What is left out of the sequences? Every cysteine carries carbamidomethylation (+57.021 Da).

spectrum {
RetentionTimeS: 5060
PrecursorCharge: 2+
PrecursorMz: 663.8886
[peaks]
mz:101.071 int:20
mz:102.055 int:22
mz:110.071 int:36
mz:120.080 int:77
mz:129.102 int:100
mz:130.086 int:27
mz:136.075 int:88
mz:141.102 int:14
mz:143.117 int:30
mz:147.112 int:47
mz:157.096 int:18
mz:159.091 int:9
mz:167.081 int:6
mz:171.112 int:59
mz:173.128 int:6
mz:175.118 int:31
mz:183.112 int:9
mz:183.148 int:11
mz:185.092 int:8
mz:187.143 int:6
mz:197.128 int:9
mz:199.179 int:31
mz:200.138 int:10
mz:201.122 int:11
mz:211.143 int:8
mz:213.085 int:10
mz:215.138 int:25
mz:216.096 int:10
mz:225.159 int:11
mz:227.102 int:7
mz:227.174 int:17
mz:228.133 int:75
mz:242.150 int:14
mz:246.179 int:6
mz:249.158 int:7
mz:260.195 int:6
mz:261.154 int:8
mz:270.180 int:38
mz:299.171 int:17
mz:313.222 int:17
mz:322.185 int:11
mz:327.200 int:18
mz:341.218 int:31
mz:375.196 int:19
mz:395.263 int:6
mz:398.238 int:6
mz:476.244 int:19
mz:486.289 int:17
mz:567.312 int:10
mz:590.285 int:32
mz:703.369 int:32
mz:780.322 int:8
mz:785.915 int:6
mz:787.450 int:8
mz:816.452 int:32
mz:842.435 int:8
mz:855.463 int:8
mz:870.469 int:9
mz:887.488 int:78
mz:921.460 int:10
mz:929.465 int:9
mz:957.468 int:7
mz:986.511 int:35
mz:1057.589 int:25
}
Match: IGVAVALLNTNNK (99%)
Mods: none
Formula: C58H103N17O18
Precursor error: -3.1 ppm
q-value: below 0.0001
Marked peaks:
y1-H2O: 129.102
y8: 887.488
int. GVA: 228.133
b2: 171.112
y1: 147.112
b3: 270.180
y6: 703.369
y5: 590.285
y7: 816.452
b4: 341.218
a2: 143.117
y1-NH3: 130.086
y10: 1057.589
y3: 375.196
y4: 476.244
int. GVAV: 327.200
a4: 313.222
int. AVA: 242.150
y8-NH3: 870.469
y2: 261.154

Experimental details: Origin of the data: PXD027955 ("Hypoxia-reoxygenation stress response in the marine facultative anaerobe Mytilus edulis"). Sample: Mytilus edulis. The sample: material: digestive gland mitochondria; extract: phosphoprotein enrichment; treatment: normoxic control. The sample was digested using trypsin. The peptides were measured on Q Exactive.